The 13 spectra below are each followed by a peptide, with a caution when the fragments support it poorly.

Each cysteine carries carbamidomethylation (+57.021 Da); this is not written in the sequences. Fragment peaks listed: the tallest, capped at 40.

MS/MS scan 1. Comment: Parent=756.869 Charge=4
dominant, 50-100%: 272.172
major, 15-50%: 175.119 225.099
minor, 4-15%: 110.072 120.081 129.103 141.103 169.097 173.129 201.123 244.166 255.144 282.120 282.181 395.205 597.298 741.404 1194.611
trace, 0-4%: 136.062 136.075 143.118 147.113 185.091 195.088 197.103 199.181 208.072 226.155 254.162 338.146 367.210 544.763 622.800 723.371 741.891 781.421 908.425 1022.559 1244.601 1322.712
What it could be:
1. LSPALIAEHGKDIQHAPGS(ph)NPSSGFSTPK at M+1	very low, 20%
2. LSPALIAEHGKDIQHAPGSNPS(ph)SGFSTPK at M+1	very low, 20%
3. LSPALIAEHGKDIQHAPGSNPSSGFST(ph)PK at M+1	very low, 10%
Fragment assignments for the first candidate: imm. H 110.072; y1-H2O 129.103; y2 244.166; imm. F 120.081; a2 173.129; b2 201.123; y13-H3PO4 1244.601; y2-H2O 226.155; y7 723.371; y1 147.113; y13-H3PO4 2+ 622.800

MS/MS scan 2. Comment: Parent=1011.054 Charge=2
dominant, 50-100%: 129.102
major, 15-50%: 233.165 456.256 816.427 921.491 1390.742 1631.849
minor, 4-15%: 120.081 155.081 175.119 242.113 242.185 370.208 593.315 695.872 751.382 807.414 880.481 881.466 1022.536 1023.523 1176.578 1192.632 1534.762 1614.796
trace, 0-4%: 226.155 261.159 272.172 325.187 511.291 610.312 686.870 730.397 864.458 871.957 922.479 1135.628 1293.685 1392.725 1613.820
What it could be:
1. FLKPGSPTGLTGLGTHPSPR at M+1	very high, 99%
Molecular formula: C91H146N26O26
Theoretical neutral mass: 2019.0902 Da
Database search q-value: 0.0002
Organism: Neurospora crassa
Fragment assignments: y17 1631.849; y17 2+ 816.427; y4 456.256; y14 1390.742; a2 233.165; y9 921.491; y10 1022.536; imm. F 120.081; y18 2+ 880.481; y7 751.382; int(PGS) 242.113; y12 1192.632; int(LK) 242.185; y5 593.315; int(KPGS) 370.208; y14 2+ 695.872; y17-H2O 2+ 807.414; int(PG) 155.081; y1 175.119; y2 272.172; b2 261.159; y8 864.458; y18-NH3 2+ 871.957; y17-H2O 1613.820; y11 1135.628; y13 1293.685; y14-H2O 2+ 686.870; int(KP) 226.155

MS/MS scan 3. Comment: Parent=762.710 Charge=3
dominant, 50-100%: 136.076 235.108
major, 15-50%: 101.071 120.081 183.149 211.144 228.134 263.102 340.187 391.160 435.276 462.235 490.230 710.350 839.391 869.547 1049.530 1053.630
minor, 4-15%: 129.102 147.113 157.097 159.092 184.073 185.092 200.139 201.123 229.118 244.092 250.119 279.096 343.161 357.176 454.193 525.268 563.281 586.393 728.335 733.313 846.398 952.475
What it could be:
1. DFQVQDIINYPIEFTWEK at M+1	high, 95%
Molecular formula: C108H153N23O32
Theoretical neutral mass: 2284.1052 Da
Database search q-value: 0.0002
Organism: Neurospora crassa
Fragment assignments: imm. Y 136.076; a2 235.108; imm. F 120.081; y8 1049.530; b3 391.160; int(PI-CO) 183.149; imm. Q 101.071; int(QV) 228.134; y6 839.391; b2 263.102; y3 462.235; b4 490.230; int(PIE) 340.187; y5 710.350; int(PI) 211.144; y1 147.113; y4 563.281; y1-H2O 129.102; int(VQD) 343.161; int(DI-CO) 201.123; int(QD) 244.092; imm. W 159.092; int(QV-CO) 200.139; y7 952.475; y8 2+ 525.268; int(QDI) 357.176; b7 846.398; int(DI) 229.118; b6 733.313

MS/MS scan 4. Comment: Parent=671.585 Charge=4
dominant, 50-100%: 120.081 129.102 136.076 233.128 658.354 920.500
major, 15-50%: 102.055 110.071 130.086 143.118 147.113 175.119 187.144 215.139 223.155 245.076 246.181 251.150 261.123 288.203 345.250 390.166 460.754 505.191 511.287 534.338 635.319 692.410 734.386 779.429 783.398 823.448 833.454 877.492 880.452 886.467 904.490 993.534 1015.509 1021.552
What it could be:
1. KPADVFLDEVGVPYEDEGDYVVVK at M+1	high, 90%
Molecular formula: C123H184N26O41
Theoretical neutral mass: 2681.3112 Da
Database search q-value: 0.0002
Organism: Neurospora crassa
Fragment assignments: imm. Y 136.076; y1-H2O 129.102; imm. F 120.081; b6 658.354; imm. E 102.055; y1 147.113; y7 779.429; int(PYED) 505.191; b5 511.287; y2 246.181; b9 1015.509; y3 345.250; int(PYE) 390.166; b8 886.467; y1-NH3 130.086

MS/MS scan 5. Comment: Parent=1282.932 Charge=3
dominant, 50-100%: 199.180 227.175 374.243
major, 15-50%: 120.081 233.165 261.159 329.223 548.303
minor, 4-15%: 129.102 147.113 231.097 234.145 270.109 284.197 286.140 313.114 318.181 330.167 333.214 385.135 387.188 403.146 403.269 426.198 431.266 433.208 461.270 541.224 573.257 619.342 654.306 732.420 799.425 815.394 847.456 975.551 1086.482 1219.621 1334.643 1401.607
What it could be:
1. IIFLGDGTEVLTDADDTEMFDN(deam)VDEDKDLASQVSK	moderate, 65%
2. IIFLGDGTEVLTDADDTEMFDNVDEDKDLASQVSK at M+1	very low, 25%
Organism: Neurospora crassa
Fragment assignments for the first candidate: b2 227.175; a2 199.180; b3 374.243; imm. F 120.081; int(IF) 261.159; int(IF-CO) 233.165; y5 548.303; y2 234.145; y6 619.342; int(FLGD) 433.208; y7 732.420; int(IFLG) 431.266; y3 333.214; int(FLG) 318.181; y1-H2O 129.102; y12 1334.643; y11 1219.621; y8 847.456; y9 975.551; int(LGD) 286.140; y1 147.113; int(DGTE) 403.146; y4 461.270; int(TE) 231.097; b8-H2O 799.425; y25 2+ 1401.607; int(TEV) 330.167; y19 2+ 1086.482; int(GTEV) 387.188

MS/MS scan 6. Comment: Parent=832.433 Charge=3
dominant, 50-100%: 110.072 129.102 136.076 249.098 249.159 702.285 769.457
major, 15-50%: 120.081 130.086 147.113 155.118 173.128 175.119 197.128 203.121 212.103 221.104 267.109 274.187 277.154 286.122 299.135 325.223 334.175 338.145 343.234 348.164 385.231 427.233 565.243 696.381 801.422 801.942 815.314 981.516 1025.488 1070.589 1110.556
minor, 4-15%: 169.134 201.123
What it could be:
1. YLGFPVKPGNPDVEGEVAVHDVR at M+1	high, 90%
Molecular formula: C113H172N30O34
Theoretical neutral mass: 2493.2652 Da
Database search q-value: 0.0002
Organism: Neurospora crassa
Fragment assignments: imm. Y 136.076; a2 249.159; imm. H 110.072; y2 274.187; b2 277.154; imm. F 120.081; b3 334.175; y1 175.119; y9 981.516; int(PVK) 325.223; y6 696.381; y10 1110.556

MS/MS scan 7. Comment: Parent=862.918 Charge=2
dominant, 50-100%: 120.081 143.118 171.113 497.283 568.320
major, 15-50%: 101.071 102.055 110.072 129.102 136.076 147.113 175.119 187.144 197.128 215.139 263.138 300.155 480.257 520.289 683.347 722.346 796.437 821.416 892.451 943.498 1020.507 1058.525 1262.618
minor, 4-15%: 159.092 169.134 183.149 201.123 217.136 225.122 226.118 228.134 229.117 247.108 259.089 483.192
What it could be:
1. AVEYGFDFLDAPPQR	very high, 99%
Molecular formula: C80H113N19O24
Theoretical neutral mass: 1723.8206 Da
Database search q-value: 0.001
Organism: Neurospora crassa
Fragment assignments: y5 568.320; y4 497.283; imm. F 120.081; a2 143.118; b2 171.113; y1 175.119; imm. Y 136.076; y6 683.347; y8 943.498; y4-NH3 480.257; y11 1262.618; b3 300.155; imm. E 102.055; y9 1058.525; imm. Q 101.071; y7 796.437; int(VE-CO) 201.123; int(VE) 229.117; int(PQ) 226.118

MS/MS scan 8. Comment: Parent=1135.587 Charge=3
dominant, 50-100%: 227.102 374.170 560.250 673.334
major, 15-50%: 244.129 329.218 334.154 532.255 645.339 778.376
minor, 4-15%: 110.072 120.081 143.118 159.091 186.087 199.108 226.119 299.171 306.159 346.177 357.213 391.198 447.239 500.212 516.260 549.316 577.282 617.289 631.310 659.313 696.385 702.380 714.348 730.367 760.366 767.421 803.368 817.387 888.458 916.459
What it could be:
1. ANLLHFAIVGGGPTGIEYASELHDLIHDDLSK at M+2	low, 60%
Fragment assignments: y5-NH3 560.250; y3-H2O 329.218; imm. H 110.072; b3 299.171; b2 186.087; b5 549.316; b7 767.421; imm. F 120.081; y6 714.348; b6 696.385; y5 577.282

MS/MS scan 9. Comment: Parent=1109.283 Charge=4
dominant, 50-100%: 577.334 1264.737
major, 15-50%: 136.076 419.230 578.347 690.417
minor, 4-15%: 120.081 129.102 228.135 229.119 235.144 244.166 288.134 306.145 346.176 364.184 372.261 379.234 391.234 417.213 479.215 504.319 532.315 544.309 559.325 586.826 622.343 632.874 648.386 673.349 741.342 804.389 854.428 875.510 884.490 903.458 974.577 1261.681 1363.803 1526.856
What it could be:
1. INIHGILNVESAYYVEDQEVEEEVKDENGDVVMEGDKPK at M+1	moderate, 65%
2. INIHGILNVESAYYVEDQEVEEEVKDEN(deam)GDVVMEGDKPK	very low, 20%
Organism: Neurospora crassa
Fragment assignments for the first candidate: imm. Y 136.076; b8 875.510; y1-H2O 129.102; b11-H2O 2+ 586.826; b12-H2O 2+ 622.343; b9 974.577; b6 648.386; y6 673.349; y5 544.309; y7 804.389; y3 372.261; y8 903.458; b12 1261.681; y2 244.166; b2 228.135; y4-H2O 2+ 235.144

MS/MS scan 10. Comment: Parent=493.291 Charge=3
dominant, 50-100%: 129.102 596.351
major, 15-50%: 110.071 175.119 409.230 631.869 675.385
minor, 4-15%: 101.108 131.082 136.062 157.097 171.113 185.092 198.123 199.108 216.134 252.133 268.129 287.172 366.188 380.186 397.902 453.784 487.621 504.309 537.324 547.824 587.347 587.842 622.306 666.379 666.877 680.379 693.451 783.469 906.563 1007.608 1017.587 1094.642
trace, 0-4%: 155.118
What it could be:
1. KSAPSTGGVK(me2)KPHR	high, 85%
Molecular formula: C64H112N22O18
Theoretical neutral mass: 1476.8525 Da
Organism: Neurospora crassa
Fragment assignments: y11 2+ 596.351; int(GV-CO) 129.102; y13 2+ 675.385; y1 175.119; y12 2+ 631.869; y3 409.230; imm. H 110.071; y10 2+ 547.824; y9 2+ 504.309; y11-NH3 2+ 587.842; y8 906.563; y4 537.324; y11-H2O 2+ 587.347; y5 693.451; y10 1094.642; y8 2+ 453.784; y11 3+ 397.902; y9 1007.608; b2-H2O 198.123; b2-NH3 199.108; y13-NH3 2+ 666.877; int(PS) 185.092; b3 287.172; y13-H2O 2+ 666.379; int(GV) 157.097; a1 101.108; b2 216.134

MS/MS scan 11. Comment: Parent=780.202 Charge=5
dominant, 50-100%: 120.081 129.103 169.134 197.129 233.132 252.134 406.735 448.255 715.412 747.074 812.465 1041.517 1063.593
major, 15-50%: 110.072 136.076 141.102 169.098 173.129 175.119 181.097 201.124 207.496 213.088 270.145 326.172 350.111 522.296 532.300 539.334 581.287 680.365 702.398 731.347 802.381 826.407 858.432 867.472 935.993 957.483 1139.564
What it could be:
1. VDLFVHDPSEPAISHAPTPAPVIETIPAT(ph)PPASSVVR at M+2	high, 90%
Molecular formula: C173H273N44O56P
Theoretical neutral mass: 3893.9605 Da
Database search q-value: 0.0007
Organism: Neurospora crassa
Fragment assignments: y8 812.465; int(PV-CO) 169.134; y9-H3PO4 2+ 448.255; y8 2+ 406.735; imm. F 120.081; y7 715.412; y11-H3PO4 1063.593; b20 2+ 1041.517; int(APT-H2O) 252.134; int(PV) 197.129; y1 175.119; int(PA) 169.098; y11 2+ 581.287; imm. H 110.072; int(PAT(ph)) 350.111; int(PA-CO) 141.102; int(APT) 270.145; int(DP) 213.088; y11-H3PO4 2+ 532.300; b7 826.407; b22 2+ 1139.564; int(IS) 201.124; int(IS-CO) 173.129; b16 2+ 858.432; b18 2+ 957.483

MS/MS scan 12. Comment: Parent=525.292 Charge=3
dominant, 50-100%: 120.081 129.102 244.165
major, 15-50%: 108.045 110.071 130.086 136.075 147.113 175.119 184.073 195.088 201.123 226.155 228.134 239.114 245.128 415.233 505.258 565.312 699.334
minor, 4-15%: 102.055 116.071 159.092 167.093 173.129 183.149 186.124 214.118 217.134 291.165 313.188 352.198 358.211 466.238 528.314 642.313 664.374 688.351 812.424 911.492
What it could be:
1. IPFIGPFLESLDPK at M+1	high, 85%
Molecular formula: C77H117N15O20
Theoretical neutral mass: 1571.8599 Da
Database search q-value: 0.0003
Organism: Neurospora crassa
Fragment assignments: y2 244.165; imm. F 120.081; y1-H2O 129.102; y1 147.113; int(PFIG) 415.233; y1-NH3 130.086; y2-H2O 226.155; y8-NH3 2+ 466.238; b3 358.211; imm. E 102.055; a2 183.149; y6 688.351; b5 528.314

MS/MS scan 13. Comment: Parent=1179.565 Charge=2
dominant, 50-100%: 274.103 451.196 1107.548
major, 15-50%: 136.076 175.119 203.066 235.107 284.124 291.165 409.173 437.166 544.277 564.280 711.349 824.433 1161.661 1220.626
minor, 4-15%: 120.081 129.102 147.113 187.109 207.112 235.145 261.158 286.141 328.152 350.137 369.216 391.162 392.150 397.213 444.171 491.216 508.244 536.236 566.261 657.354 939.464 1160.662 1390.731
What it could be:
1. SDAYVSTQDGLLPADIFICGSK at M+1	moderate, 75%
2. SDAYVSTQ(deam)DGLLPADIFICGSK	very low, 25%
Organism: Neurospora crassa
Fragment assignments for the first candidate: b3 274.103; y10 1107.548; y4 451.196; b4 437.166; imm. Y 136.076; y6 711.349; y5 564.280; a4 409.173; int(PAD) 284.124; int(PADIF) 544.277; y11 1220.626; y7 824.433; b2 203.066; y3 291.165; int(AY) 235.107; b5 536.236; int(AY-CO) 207.112; y1-H2O 129.102; int(IF) 261.158; int(DGL) 286.141; imm. F 120.081; y13 1390.731; y8 939.464; int(VS) 187.109; y1 147.113; int(DAY) 350.137

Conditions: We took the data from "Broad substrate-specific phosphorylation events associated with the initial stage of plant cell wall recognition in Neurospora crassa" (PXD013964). Material from Neurospora crassa was analysed. Digestion enzyme: trypsin. Instrument of acquisition: Q Exactive.